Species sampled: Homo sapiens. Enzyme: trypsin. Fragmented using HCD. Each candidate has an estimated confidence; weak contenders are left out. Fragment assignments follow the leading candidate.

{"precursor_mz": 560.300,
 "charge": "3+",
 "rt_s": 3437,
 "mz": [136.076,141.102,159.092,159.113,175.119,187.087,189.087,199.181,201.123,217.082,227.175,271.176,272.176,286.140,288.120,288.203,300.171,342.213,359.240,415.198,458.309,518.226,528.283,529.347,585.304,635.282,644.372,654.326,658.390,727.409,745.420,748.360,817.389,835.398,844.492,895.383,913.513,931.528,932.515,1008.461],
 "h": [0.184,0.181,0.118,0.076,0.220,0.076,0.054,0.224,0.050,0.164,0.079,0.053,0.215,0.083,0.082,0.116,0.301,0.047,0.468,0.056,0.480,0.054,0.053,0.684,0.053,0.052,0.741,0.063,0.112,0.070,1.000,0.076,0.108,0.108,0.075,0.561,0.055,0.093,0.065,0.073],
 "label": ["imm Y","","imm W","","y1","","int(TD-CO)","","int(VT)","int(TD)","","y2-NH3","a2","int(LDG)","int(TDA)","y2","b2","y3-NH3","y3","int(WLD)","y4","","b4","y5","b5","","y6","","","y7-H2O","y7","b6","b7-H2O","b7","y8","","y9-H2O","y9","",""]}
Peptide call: LWLDGYSVTDAVALR
Est. probability: 99%
Other contenders: nothing close
Calculated mass: 1677.8726 Da | Share of listed intensity explained: 78% | Protein: Acidic fibroblast growth factor intracellular-binding protein (FIBP, O43427) | Measured neutral mass: 1677.878 Da | Order not shown by the fragments: L1-W2, L3-D4